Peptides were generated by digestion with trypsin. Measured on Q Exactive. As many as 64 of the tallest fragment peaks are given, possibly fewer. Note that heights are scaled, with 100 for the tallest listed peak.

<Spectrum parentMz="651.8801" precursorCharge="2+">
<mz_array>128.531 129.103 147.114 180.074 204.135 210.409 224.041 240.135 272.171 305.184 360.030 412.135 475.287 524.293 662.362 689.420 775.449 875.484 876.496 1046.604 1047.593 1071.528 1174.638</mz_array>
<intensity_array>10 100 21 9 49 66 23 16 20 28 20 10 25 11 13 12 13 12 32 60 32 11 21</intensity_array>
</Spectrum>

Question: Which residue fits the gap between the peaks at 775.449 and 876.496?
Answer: Measured gap 101.047 versus residue mass 101.048: a match to threonine (T).

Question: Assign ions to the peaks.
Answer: 272.171 = y(2) +PR | 662.362 = y(5) +QYV | 775.449 = y(6) +I | 876.496 = y(7) +T | 1046.604 = y(9) +GI | 240.135 = b(2)-NH3

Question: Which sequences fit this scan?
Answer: KQGITIQYVPR
Match probability: 99%

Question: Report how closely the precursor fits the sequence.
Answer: The theoretical m/z is 651.8801, which gives an error of +0.1 ppm.

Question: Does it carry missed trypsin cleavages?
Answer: Uncut after K1; total 1.

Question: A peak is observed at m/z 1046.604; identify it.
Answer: The m/z 1046.604 peak is y(9), meaning the last 9 residues (GITIQYVPR), charge 1+.